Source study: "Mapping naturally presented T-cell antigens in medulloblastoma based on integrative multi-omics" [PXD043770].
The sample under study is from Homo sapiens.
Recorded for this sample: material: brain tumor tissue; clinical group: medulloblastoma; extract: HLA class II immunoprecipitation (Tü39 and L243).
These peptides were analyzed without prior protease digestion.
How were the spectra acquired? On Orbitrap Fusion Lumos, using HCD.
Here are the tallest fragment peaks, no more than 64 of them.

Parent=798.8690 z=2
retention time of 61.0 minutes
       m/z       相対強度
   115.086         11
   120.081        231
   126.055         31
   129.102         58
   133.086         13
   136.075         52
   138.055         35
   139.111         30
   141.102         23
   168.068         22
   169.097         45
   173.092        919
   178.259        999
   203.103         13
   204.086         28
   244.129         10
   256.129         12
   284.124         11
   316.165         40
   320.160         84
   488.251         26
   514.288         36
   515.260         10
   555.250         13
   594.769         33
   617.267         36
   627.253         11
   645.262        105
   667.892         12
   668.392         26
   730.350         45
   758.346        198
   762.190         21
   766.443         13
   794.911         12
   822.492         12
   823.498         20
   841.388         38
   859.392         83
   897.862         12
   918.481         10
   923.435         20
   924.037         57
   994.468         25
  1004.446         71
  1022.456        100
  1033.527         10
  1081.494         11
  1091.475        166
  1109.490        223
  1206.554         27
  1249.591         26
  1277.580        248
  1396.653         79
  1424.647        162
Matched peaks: 173.092 [y2 +PG], 320.160 [y3 +F], 488.251 [y5 +PA], 645.262 [b6], 758.346 [b7 +I], 859.392 [b8 +T], 1022.456 [b9 +Y], 1109.490 [b10 +S], 555.250 [b10++], 1277.580 [b12 +PA], 1424.647 [b13 +F], 627.253 [b6-H2O], 841.388 [b8-H2O], 1004.446 [b9-H2O], 1091.475 [b10-H2O], 594.769 [b11-H2O++], 617.267 [a6], 730.350 [a7], 994.468 [a9], 1081.494 [a10], 1249.591 [a12], 1396.653 [a13], 141.102 [internal PA-CO], 169.097 [internal PA], 256.129 [internal SPA], 316.165 [internal PAF], 515.260 [internal TYHI], 120.081 [F immonium], 136.075 [Y immonium]
Candidate: ADGTYHITYSPAFPG (confident)
PTMs: none | Elemental formula: C74H101N17O23 | Mass error: -1.4 ppm | Bond coverage: 7 of 14 | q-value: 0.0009 | Protein match: Filamin-C (FLNC, Q14315) | Residues: 1208-1222 | Protein's organism: Homo sapiens | Observed mass: 1595.723 Da | Stretches of unproven order: A1-H6, P11-A12, P14-G15